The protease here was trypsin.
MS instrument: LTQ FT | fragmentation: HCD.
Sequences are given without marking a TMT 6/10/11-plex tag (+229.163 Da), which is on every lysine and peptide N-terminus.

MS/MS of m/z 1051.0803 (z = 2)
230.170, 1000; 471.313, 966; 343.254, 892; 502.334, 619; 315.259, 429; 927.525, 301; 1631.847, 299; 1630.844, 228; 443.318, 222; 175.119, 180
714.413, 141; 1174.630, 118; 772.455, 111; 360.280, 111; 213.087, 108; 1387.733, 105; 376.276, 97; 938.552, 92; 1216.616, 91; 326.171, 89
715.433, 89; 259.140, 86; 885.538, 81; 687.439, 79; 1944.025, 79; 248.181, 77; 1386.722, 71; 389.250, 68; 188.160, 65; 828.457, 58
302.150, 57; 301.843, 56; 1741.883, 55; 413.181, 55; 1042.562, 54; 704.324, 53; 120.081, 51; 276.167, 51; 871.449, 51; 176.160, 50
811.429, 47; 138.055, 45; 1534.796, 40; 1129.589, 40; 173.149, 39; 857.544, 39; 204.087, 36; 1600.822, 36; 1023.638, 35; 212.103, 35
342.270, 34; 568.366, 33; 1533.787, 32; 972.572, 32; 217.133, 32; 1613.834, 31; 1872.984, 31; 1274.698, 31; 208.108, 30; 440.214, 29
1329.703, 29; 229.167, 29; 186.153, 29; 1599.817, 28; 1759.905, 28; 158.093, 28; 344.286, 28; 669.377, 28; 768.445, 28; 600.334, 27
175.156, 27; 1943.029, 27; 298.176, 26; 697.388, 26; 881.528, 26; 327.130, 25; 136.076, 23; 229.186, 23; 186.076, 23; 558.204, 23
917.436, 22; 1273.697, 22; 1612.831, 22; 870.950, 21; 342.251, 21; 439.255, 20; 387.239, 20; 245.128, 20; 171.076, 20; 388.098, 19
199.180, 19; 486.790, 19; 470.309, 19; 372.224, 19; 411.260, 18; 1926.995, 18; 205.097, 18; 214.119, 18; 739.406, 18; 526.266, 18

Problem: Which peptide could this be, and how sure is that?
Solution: LQPFGLSSDVNPDIITR (prob. 99%)

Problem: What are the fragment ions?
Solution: 120.08 immonium F, 158.09 y1-NH3+, 175.12 y1+, 205.10 internal FG, 212.10 internal NP, 213.09 internal PD, 214.12 internal VN, 217.13 internal PF-CO, 230.17 tag ion, 245.13 internal PF, 259.14 y2-NH3+, 276.17 y2+, 302.15 internal PFG, 315.26 a1+, 326.17 internal PDI, 327.13 internal NPD, 343.25 b1+, 372.22 y3-NH3+, 389.25 y3+, 439.26 internal PDII, 440.21 internal NPDI, 443.32 a2+, 471.31 b2+, 502.33 y4+, 568.37 b3+, 600.33 y5-NH3+, 687.44 a4+, 697.39 y6-NH3+, 714.41 y6+, 715.43 b4+, 772.46 b5+, 811.43 y7-NH3+, 828.46 y7+, 857.54 a6+, 870.95 y16-H2O++, 871.45 y16-NH3++, 885.54 b6+, 927.53 y8+, 972.57 b7+, 1129.59 y10+, 1174.63 b9+, 1216.62 y11+, 1273.70 b10+, 1274.70 b10+ iso1, 1329.70 y12+, 1386.72 y13+, 1387.73 b11+, 1533.79 y14+, 1534.80 y14+ iso1, 1599.82 b13+, 1600.82 b13+ iso1, 1612.83 y15-H2O+, 1613.83 y15-H2O+ iso1, 1630.84 y15+, 1631.85 y15+ iso1, 1741.88 y16-NH3+

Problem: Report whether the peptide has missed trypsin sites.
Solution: None present.